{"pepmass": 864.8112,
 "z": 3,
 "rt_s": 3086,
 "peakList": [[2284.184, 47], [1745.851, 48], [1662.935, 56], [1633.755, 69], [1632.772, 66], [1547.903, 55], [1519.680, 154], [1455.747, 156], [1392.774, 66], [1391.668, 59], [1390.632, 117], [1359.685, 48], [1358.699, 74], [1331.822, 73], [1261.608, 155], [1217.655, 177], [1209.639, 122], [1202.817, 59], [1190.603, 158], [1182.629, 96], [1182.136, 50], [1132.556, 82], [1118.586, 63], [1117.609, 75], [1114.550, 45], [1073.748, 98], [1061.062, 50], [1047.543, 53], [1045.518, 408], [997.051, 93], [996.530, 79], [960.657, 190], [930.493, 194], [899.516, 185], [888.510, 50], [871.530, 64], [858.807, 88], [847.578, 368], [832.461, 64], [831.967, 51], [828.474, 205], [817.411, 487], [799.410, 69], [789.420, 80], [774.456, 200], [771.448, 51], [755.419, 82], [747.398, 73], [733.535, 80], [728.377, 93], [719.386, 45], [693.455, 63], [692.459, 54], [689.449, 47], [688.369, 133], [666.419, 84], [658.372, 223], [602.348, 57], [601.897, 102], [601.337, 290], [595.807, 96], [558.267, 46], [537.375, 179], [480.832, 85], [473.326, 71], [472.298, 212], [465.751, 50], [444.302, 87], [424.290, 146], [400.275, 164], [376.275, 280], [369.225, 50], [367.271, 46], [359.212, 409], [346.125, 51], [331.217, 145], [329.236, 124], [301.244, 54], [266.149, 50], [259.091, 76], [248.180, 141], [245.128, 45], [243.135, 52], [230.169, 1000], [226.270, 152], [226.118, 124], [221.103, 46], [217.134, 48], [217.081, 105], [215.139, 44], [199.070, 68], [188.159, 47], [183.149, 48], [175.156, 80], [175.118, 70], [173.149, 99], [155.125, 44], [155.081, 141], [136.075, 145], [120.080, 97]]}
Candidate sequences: {"(+229.16)-EIESEIDSEEELINK(+229.16)K(+229.16)": "near certain, 99%"}
Mods: a TMT 6/10/11-plex tag on the N-terminus, a TMT 6/10/11-plex tag on K15 and a TMT 6/10/11-plex tag on K16 | Theoretical neutral mass: 2591.4150 Da | Error: -1.3 ppm | Protein's organism: Homo sapiens | Order not fixed by the main ion series: none
Peaks accounted for: 199.070 (internal-ES-H2O), 215.139 (internal-IE-CO), 217.081 (internal-ES), 230.169 (intact tag), 243.135 (internal-IE), 259.091 (internal-EE), 331.217 (a1), 346.125 (internal-ESE), 359.212 (b1), 367.271 (y2^2), 376.275 (y1), 424.290 (y3^2), 444.302 (a2), 472.298 (b2), 480.832 (y4^2), 537.375 (y5^2), 601.337 (b3), 601.897 (y6^2), 666.419 (y7^2), 688.369 (b4), 733.535 (y2), 774.456 (y9^2), 789.420 (a5), 799.410 (b5-H2O), 817.411 (b5), 831.967 (y10^2), 847.578 (y3), 858.807 (parent-H2O^3), 888.510 (y11^2), 930.493 (b6), 960.657 (y4), 996.530 (y13^2), 1045.518 (b7), 1061.062 (y14^2), 1073.748 (y5), 1114.550 (b8-H2O), 1117.609 (y15^2), 1132.556 (b8), 1261.608 (b9), 1331.822 (y7), 1390.632 (b10), 1519.680 (b11), 1547.903 (y9), 1632.772 (b12), 1662.935 (y10), 1745.851 (b13)

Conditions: Organism(s): Homo sapiens. Sample conditions: strain: SaOS-2; material: osteosarcoma cells; tmt mix: MST4 overexpression and empty vector control, three replicates each. The peptides come from proteins digested with trypsin. Fragment spectra were generated by HCD and measured on Orbitrap Fusion.